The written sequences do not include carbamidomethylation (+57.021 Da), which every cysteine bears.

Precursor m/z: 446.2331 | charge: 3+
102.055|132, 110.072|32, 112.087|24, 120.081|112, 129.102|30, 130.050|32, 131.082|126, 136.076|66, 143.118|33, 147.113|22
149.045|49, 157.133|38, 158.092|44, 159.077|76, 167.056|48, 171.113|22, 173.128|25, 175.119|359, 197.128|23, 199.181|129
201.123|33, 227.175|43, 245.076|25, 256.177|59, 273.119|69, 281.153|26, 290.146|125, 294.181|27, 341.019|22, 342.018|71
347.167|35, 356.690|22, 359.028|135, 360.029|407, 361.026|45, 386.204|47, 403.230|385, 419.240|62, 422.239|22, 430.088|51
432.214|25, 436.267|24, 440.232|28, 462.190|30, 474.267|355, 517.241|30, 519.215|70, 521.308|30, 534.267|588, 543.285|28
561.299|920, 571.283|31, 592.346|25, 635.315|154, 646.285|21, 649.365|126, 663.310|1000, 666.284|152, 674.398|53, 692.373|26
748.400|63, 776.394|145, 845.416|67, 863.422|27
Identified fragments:
175.119 y1 +R
290.146 y2 +D
403.230 y3 +L
474.267 y4 +A
561.299 y5 +S
281.153 y5^2
256.177 b2 +RV
419.240 b3 +Y
534.267 b4 +D
663.310 b5 +E
776.394 b6 +L
863.422 b7 +S
432.214 b7^2
158.092 y1-NH3
273.119 y2-NH3
386.204 y3-NH3
543.285 y5-H2O
120.081 b2-NH3^2
517.241 b4-NH3
646.285 b5-NH3
845.416 b7-H2O
635.315 a5
748.400 a6
440.232 p-H2O^3
131.082 int SA-CO
159.077 int SA
173.128 int LS-CO
201.123 int LS
245.076 int DE
102.055 imm E
112.087 imm R-NH3
136.076 imm Y
Ranked matches: {"RVYDELSALDR": "99%"}
Molecular formula: C57H93N17O20
Precursor error: -0.6 ppm
Explained intensity: 73%
Cleavages seen: 9 of 10
Source protein: Uncharacterized protein (EHO51_03495, A0A3G8M3I9)
Precursor neutral mass: 1335.677 Da
Order taken from the database: R1-V2

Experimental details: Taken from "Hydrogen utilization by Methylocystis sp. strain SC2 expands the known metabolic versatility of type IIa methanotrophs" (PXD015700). Biological source: Methylocystis hydrogenophila. Experimental condition: strain: SC2; material: cells. The sample was digested using trypsin. Analysis was carried out on Q Exactive.